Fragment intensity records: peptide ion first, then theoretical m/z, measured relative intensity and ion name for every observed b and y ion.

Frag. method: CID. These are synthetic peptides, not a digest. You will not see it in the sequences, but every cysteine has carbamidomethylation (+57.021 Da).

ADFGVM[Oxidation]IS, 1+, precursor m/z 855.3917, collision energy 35
366.17 9 y3
465.24 1 y4
490.23 5 b5
522.26 2 y5
637.27 32 b6
669.33 16 y6
750.35 100 b7

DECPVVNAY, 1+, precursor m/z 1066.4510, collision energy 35
405.11 8 b3
466.23 2 y4
502.16 1 b4
601.23 15 b5
662.35 39 y6
700.30 49 b6
814.34 22 b7
822.38 26 y7
885.38 100 b8

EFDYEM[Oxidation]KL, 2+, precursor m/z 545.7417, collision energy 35
260.20 9 y2
268.64 14 y4^2
277.12 3 b2
350.17 1 y5^2
407.23 25 y3
480.19 10 b7^2
481.22 3 y7^2
536.27 100 y4
555.21 1 b4
684.25 1 b5
699.34 11 y5
814.37 16 y6
831.29 2 b6
959.38 2 b7

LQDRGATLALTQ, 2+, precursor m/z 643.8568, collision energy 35
242.15 2 b2
248.12 38 y2
357.18 2 b3
361.21 17 y3
432.25 16 y4
463.76 9 b9^2
513.28 4 b4
520.30 12 b10^2
545.33 8 y5
570.30 32 b5
587.31 7 y11^2
742.38 10 b7
855.47 46 b8
926.51 60 b9
930.54 3 y9
1039.59 100 b10
1045.56 7 y10
1140.64 50 b11

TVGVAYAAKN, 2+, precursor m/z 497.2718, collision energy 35
201.12 34 b2
258.14 11 b3
332.19 11 y3
357.21 35 b4
397.21 5 y8^2
403.23 16 y4
428.25 17 b5
431.25 1 b9^2
446.75 3 y9^2
566.29 36 y5
591.31 9 b6
637.33 69 y6
662.35 7 b7
736.40 4 y7
793.42 100 y8

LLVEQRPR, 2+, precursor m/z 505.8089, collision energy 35
175.12 16 y1
227.18 43 b2
272.17 46 y2
278.67 100 y4^2
326.24 11 b3
343.19 13 y5^2
370.23 4 b6^2
392.72 61 y6^2
418.75 3 b7^2
428.27 17 y3
449.27 38 y7^2
455.29 14 b4
556.33 54 y4
583.34 4 b5
685.37 22 y5
739.45 43 b6
784.44 27 y6
836.50 10 b7
897.53 2 y7

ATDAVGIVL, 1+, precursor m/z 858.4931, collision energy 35
359.16 2 b4
458.22 10 b5
500.34 3 y5
515.25 7 b6
571.38 1 y6
628.33 82 b7
727.40 100 b8

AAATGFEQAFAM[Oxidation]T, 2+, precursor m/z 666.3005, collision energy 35
214.12 3 b3
267.10 15 y2
315.17 6 b4
338.14 31 y3
372.19 4 b5
485.21 35 y4
519.26 29 b6
556.24 31 y5
648.30 100 b7
684.30 21 y6
776.36 28 b8
813.34 36 y7
847.39 50 b9
960.41 4 y8
994.46 71 b10
1017.43 8 y9
1065.50 41 b11
1118.48 17 y10
1212.54 6 b12